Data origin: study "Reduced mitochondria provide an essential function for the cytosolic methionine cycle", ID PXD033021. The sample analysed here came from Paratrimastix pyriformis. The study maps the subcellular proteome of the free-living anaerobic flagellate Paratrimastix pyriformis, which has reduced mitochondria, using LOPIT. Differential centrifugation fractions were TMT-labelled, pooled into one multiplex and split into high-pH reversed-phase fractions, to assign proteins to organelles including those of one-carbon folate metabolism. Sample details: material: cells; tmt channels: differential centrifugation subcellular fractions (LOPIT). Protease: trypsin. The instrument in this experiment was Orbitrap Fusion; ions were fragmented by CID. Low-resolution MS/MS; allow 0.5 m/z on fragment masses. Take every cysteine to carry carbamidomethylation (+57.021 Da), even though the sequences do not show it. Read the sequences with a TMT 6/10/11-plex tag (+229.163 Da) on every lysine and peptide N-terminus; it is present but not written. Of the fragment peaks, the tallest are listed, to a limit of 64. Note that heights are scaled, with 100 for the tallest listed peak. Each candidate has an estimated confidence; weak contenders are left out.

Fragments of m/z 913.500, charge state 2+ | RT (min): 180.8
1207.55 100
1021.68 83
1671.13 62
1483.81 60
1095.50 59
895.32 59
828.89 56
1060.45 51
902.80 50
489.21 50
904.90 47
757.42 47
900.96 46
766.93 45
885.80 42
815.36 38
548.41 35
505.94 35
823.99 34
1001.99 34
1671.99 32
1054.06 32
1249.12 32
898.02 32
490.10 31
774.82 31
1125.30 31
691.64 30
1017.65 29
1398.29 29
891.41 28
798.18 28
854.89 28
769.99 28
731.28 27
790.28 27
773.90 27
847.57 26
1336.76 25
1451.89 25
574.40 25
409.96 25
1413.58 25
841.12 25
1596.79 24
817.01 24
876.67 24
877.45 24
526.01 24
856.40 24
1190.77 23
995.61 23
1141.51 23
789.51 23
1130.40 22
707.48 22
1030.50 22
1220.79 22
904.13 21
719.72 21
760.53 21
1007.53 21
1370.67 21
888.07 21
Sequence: LFEFVETLENSIR (confidence 0.98)
Elemental formula: C81[13C]4H133N18[15N]O25
Matched intensity: 21%
From protein: Methionine aminopeptidase 2 (PAPYR_4890, A0ABQ8UIP8)
Position in protein: 185-197
Taxon: Paratrimastix pyriformis
Neutral mass: 1824.985 Da
Annotated peaks:
489.21: y4
731.28: y6
847.57: b5-H2O
904.90: prec-H2O^2
1060.45: y9
1095.50: b7
1207.55: y10
1336.76: y11
1483.81: y12